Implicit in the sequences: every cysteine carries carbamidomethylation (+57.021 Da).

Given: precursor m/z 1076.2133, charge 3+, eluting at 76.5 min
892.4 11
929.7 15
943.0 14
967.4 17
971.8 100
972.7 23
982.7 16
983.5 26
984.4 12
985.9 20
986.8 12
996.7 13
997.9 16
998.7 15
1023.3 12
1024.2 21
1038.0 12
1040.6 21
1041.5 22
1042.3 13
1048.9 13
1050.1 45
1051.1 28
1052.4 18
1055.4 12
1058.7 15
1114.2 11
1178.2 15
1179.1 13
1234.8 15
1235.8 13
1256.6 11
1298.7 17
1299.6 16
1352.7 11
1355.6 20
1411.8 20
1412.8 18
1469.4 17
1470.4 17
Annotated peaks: no assignments
Plausible peptides: no peptide assigned
Observed mass: 3225.618 Da

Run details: For digestion, trypsin was used. The method of fragmentation was CID. Fragments were measured at unit resolution, so match them within 0.5 m/z.